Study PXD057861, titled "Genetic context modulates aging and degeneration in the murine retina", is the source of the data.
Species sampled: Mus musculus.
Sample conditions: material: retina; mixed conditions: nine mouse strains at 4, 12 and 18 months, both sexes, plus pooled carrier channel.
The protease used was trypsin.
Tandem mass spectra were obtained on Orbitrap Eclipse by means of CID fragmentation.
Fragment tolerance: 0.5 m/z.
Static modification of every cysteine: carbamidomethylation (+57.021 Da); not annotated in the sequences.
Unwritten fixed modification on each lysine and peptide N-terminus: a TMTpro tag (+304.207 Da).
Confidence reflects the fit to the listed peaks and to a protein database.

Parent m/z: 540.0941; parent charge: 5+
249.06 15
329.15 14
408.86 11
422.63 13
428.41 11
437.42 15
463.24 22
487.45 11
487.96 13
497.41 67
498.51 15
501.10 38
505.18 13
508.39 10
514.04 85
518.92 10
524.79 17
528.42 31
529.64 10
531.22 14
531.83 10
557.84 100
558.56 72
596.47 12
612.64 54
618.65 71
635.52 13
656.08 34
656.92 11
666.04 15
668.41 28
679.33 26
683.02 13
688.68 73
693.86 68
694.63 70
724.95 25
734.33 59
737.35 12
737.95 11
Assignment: RPAGSVQNPVYHNQPLHPAPGR, 90%
Precursor error: -1.4 ppm
Intensity explained: 62%
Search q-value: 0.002
Protein: Epidermal growth factor receptor (Egfr, Q01279)
Position in protein: 1100-1121
Residues whose order the peaks leave open: R1-P2, A3-Q7, P9-V10, H12-Q14, P15-L16, P18-A19, P20-R22
Annotated peaks: {"329.15": "y3", "408.86": "y11^3", "463.24": "y12^3", "497.41": "y5", "498.51": "y5 isotope", "501.10": "b7^2", "528.42": "y14^3", "557.84": "b8^2", "558.56": "b2", "612.64": "y11^2", "618.65": "b14^3", "656.08": "b10^2", "668.41": "b4-H2O", "688.68": "b16^3", "693.86": "y12^2", "734.33": "b17^3"}